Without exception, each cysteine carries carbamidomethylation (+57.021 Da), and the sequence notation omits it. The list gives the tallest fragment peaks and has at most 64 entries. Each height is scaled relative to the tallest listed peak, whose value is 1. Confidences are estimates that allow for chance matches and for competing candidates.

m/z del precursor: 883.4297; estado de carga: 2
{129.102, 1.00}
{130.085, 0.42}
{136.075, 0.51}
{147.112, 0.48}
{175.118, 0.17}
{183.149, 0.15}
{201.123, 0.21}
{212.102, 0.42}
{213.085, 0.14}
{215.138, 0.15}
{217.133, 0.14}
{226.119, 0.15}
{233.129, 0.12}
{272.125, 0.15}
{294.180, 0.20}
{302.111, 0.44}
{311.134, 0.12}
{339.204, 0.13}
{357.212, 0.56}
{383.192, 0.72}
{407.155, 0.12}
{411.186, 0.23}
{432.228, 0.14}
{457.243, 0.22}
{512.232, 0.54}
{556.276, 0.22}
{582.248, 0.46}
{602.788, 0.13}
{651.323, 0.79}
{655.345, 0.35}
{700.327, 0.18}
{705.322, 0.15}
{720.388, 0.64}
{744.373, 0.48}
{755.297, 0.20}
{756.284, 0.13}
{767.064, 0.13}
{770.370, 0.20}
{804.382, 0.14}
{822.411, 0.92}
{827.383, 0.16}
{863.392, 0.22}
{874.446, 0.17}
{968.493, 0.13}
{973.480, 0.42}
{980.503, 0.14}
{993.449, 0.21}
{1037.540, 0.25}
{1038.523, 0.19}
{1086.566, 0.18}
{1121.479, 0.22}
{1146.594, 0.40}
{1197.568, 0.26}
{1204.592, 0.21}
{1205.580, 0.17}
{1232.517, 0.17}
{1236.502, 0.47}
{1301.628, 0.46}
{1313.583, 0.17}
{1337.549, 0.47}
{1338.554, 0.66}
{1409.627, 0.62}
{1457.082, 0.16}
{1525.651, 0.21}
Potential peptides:
- LKDPDCGPLDVDFFK (prob. 99%)
Molecular formula: C80H120N18O25S; Mass error: +3.2 ppm; Matched intensity: 29%; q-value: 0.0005; Order taken from the database: L1-D3, P4-D5, P8-L9, D12-F13
Peak assignments: y1-H2O (129.102); y1-NH3 (130.085); y1 (147.112); y2 (294.180); b3-H2O (339.204); b3 (357.212); int GPLD (383.192); y4 (556.276); y5 (655.345); y12^2+ (705.322); y6 (770.370); y8 (980.503); y9 (1037.540); y10 (1197.568); y12 (1409.627)
Probable second peptide in the scan: QADITDEEYNEFYK (2+, m/z 882.88): y3 (457.243); y5 (700.327); y6 (863.392); y8 (1121.479); y9 (1236.502); y10 (1337.549)

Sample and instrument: This sample is of Mytilus edulis origin. Experimental condition: material: digestive gland mitochondria; extract: phosphoprotein enrichment; treatment: hypoxia-reoxygenation (10 min anoxia, 15 min reoxygenation). Protease for the digest: trypsin. Tandem mass spectra were obtained on Q Exactive.